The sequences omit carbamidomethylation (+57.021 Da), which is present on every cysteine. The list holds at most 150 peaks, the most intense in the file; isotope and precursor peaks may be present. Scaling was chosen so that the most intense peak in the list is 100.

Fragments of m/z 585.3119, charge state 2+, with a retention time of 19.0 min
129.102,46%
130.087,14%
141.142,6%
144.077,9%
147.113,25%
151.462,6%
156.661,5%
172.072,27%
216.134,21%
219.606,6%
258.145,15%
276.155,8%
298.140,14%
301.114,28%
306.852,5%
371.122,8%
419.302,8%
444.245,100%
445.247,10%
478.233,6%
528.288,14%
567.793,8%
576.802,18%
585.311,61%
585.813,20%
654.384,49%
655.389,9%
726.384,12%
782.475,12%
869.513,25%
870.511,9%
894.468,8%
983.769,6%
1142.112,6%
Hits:
- NGESKPIPAEK: confident
Mods: none
Elemental formula: C50H84N14O18
Explained intensity: 90%
Bonds covered: 8 of 10
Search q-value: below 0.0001
Protein: Pre-mRNA-processing factor 39 isoform X1 (LOC113504863, A0A7E5WSK8)
Location: 370-380
Stretches of unproven order: P6-I7, P8-A9
What each peak is:
444.245 y4+
585.311 prec++
654.384 y6+
129.102 y1-H2O+
301.114 b3+
172.072 b2+
869.513 y8+
147.113 y1+
216.134 int SK
585.813 prec++ iso1
576.802 prec-NH3++
258.145 y2-H2O+
130.087 y1-NH3+
528.288 y10++
298.140 int PAE
782.475 y7+
726.384 b7+
445.247 y4+ iso1
870.511 y8+ iso1
655.389 y6+ iso1
144.077 a2+
894.468 b9+
371.122 b4-NH3+
276.155 y2+

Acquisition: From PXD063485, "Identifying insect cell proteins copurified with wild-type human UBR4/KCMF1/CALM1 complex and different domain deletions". In terms of species, the sample is from Trichoplusia ni. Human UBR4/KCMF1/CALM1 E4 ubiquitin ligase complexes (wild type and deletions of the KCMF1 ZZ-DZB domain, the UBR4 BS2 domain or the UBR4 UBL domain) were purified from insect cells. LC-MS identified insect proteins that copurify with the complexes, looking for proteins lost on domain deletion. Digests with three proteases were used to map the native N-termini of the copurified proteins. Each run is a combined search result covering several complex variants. Conditions of this sample: strain: High Five cells; material: purified recombinant human UBR4/KCMF1/CALM1 complex with copurified insect proteins; extract: HisTrap affinity and size-exclusion purification. Protease for the digest: trypsin. The instrument was Orbitrap Exploris 480, and the fragmentation method was HCD.